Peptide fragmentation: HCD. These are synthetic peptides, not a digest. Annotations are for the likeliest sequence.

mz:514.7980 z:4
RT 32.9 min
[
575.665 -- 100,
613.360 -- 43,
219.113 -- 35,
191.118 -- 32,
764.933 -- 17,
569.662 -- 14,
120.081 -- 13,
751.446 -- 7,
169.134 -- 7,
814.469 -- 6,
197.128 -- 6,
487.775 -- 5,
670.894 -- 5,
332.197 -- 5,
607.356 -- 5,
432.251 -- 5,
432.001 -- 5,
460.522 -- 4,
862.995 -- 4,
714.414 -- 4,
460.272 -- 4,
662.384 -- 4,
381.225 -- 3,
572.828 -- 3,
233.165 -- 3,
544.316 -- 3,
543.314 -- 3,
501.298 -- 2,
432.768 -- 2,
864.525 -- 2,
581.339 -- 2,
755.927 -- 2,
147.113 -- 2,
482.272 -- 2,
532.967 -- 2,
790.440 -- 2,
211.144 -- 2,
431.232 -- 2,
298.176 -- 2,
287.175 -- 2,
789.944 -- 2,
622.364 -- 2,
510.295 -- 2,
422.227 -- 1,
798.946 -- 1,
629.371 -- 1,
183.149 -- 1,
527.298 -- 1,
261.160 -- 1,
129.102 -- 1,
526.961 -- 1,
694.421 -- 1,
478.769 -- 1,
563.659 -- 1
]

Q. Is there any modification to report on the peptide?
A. No modifications to list.

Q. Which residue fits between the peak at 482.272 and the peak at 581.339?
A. That is a gap of 99.067, so it matches valine (V) (residue mass 99.068).

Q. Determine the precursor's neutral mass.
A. 2055.163 Da = 4 × (m/z − 1.00728).

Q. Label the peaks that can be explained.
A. 120.081 imm F, 129.102 y1-H2O, 147.113 y1, 169.134 int. PV-CO, 183.149 int. LP-CO, 191.118 y3++, 197.128 int. PV, 211.144 int. LP, 219.113 b2, 233.165 int. FL-CO, 261.160 int. FL, 298.176 int. PVT, 332.197 b3, 381.225 y3, 432.001 y16++++, 432.251 y16++++ 13C, 432.768 y8++, 460.272 y17++++, 460.522 y17++++ 13C, 482.272 y4, 501.298 y9++, 510.295 y14+++, 543.314 y15+++, 575.665 y16+++, 581.339 y5, 613.360 y17+++, 622.364 y11++, 629.371 b6, 662.384 y18+++, 670.894 y12++, 694.421 y6, 714.414 y13++, 751.446 y7, 755.927 y14-H2O++, 764.933 y14++, 814.469 y15++, 862.995 y16++, 864.525 y8

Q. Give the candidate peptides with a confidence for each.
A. AFLPVTSPNKHLGLVTPHK [very high]